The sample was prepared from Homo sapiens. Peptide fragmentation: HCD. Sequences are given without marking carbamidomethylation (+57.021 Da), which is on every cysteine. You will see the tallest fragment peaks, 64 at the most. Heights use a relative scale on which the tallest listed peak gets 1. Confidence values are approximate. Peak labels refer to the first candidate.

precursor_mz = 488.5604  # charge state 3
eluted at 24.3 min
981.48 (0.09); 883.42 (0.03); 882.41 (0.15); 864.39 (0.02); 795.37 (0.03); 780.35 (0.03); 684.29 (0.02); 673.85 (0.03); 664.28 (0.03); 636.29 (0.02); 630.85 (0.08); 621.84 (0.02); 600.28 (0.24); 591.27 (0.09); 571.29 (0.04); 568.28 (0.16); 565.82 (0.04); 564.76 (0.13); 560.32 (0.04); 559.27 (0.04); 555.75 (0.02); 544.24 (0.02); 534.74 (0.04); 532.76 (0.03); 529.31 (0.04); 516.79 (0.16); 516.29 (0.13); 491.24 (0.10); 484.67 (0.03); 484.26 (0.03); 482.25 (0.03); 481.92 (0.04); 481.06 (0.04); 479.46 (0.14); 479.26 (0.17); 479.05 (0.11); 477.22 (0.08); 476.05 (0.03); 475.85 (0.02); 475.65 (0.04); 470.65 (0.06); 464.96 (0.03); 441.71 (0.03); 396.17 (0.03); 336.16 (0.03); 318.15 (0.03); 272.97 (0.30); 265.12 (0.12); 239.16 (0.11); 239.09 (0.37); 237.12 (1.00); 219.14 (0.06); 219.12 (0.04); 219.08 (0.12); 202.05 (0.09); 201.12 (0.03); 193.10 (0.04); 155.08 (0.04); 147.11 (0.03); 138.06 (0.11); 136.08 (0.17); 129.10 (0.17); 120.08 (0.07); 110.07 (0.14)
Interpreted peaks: 110.07 -> immonium H, 136.08 -> immonium Y, 201.12 -> y2-H2O, 219.08 -> int AM[Oxidation], 219.14 -> y2, 237.12 -> a2, 265.12 -> b2, 318.15 -> b3-H2O, 336.16 -> b3, 441.71 -> y9++, 491.24 -> y10++, 532.76 -> y11-CH4SO++, 555.75 -> y11-H2O++, 564.76 -> y11++, 568.28 -> y12-CH4SO++, 591.27 -> y12-H2O++, 600.28 -> y12++, 795.37 -> y8, 882.41 -> y9, 981.48 -> y10
Candidate peptides:
  TYAM[Oxidation]VSSHSAGHSL - almost certain, 99%
Formula: C61H94N18O22S; Monoisotopic mass: 1462.6511 Da; Protein match: Tuftelin (TUFT1, Q9NNX1)